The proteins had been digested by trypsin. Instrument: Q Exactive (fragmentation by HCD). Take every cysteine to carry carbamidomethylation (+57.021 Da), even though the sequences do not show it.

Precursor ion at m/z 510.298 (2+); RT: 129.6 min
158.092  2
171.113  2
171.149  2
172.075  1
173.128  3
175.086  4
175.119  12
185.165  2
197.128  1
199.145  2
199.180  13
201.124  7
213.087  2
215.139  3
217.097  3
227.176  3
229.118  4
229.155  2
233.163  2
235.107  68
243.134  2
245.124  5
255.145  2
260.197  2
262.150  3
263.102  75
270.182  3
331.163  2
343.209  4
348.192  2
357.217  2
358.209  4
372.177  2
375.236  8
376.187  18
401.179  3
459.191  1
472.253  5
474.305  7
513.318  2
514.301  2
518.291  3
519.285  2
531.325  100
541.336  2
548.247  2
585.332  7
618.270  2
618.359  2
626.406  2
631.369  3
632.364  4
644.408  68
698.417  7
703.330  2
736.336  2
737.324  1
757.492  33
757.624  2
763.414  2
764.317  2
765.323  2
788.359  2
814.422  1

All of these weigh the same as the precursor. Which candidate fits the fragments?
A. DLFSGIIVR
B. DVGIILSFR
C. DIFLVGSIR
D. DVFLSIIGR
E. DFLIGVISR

Which one? E, DFLIGVISR.

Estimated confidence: firm, 99%
Assignments: 531.325 [y5], 263.102 [b2], 235.107 [a2], 644.408 [y6], 757.492 [y7], 376.187 [b3], 199.180 [int(LI-CO)], 175.119 [y1], 375.236 [y3], 474.305 [y4], 201.124 [int(IS)], 245.124 [y2-NH3], 358.209 [y3-NH3], 262.150 [y2], 173.128 [int(IS-CO)], 270.182 [int(IGV)], 227.176 [int(LI)], 348.192 [a3], 171.113 [int(IG)], 158.092 [y1-NH3], 513.318 [y5-H2O], 514.301 [y5-NH3]